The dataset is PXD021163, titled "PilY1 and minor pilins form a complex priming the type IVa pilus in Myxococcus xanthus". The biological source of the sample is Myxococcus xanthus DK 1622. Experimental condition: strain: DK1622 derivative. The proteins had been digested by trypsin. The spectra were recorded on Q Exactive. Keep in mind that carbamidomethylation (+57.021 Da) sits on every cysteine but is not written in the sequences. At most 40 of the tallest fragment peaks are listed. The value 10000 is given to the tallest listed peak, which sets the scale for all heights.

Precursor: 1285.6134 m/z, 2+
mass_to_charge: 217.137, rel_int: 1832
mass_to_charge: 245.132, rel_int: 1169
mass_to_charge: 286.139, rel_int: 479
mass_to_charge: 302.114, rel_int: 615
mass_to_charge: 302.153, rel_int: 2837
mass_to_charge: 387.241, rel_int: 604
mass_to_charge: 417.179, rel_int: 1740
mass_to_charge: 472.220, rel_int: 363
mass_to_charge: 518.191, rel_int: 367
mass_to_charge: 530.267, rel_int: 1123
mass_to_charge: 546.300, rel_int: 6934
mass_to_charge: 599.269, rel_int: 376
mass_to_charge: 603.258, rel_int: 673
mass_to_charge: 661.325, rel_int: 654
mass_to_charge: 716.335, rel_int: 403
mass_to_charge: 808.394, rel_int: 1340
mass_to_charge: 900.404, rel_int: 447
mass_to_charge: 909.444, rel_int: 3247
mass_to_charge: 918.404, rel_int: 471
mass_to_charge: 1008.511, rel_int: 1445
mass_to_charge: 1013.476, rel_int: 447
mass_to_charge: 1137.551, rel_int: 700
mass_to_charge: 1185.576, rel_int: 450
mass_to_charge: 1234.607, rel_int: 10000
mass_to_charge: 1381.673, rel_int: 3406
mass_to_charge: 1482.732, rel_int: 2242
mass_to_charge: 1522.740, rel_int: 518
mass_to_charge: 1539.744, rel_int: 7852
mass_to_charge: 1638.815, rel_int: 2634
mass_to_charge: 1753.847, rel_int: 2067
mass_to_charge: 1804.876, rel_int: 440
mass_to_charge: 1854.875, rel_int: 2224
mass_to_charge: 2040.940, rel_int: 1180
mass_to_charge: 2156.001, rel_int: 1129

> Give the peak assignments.
y5 at 546.300, y6 at 661.325, y7 at 808.394, y8 at 909.444, y9 at 1008.511, y10 at 1137.551, y11 at 1234.607, y12 at 1381.673, y13 at 1482.732, y14 at 1539.744, y15 at 1638.815, y16 at 1753.847, y17 at 1854.875, y19 at 2156.001, b2 at 245.132, b3 at 302.153, b5 at 530.267, b9-18 at 1013.476, a2 at 217.137, internal GID at 286.139, internal DW at 302.114, internal MGID at 417.179, internal GIDW at 472.220, internal DWTD at 518.191

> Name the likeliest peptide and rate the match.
{"LMGIDWTDVGTFPEVTFDGSNLR": 0.99}

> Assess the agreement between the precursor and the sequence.
We calculate m/z 1285.6152, so the error is -1.4 ppm.